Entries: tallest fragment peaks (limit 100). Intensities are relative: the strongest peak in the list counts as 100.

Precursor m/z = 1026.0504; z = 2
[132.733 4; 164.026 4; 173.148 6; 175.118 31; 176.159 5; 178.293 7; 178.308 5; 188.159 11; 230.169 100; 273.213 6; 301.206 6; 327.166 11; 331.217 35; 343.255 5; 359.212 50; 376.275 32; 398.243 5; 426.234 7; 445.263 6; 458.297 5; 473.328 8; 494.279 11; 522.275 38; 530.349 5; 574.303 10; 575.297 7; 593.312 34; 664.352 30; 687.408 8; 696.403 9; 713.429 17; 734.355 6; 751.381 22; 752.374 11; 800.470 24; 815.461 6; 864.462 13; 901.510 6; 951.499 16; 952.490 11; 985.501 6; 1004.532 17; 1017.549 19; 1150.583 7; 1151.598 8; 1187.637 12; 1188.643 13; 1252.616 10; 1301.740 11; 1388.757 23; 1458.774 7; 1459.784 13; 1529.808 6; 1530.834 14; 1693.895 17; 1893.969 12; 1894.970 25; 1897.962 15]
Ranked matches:
- [TMT6plex]-EYAASLSAQSTPGTAVLR [0.99]
Mods: a TMT 6/10/11-plex tag on the N-terminus
Calculated mass: 2050.0898 Da
Precursor error: -1.7 ppm
Explained intensity: 59%
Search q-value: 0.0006
Species: Mus musculus
Observed mass: 2050.086 Da
Assignments: 175.118 is y1, 230.169 is whole tag, 327.166 is int. PGTA, 331.217 is a1, 359.212 is b1, 426.234 is int. PGTAV, 494.279 is a2, 522.275 is b2, 575.297 is b3-H2O, 593.312 is b3, 664.352 is b4, 696.403 is y7-NH3, 713.429 is y7, 751.381 is b5, 864.462 is b6, 901.510 is y9, 951.499 is b7, 1004.532 is b8-H2O, 1017.549 is p-NH3 2+, 1150.583 is b9, 1187.637 is y12, 1188.643 is y12 M+1, 1458.774 is y15, 1529.808 is y16

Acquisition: Species in the dataset: Homo sapiens and Mus musculus. Sample conditions: method: TMT isobaric labelling, high pH reversed-phase fractionation, nanoLC-MS/MS DDA; fraction: fraction 10. The digest was prepared with trypsin. These are HCD spectra.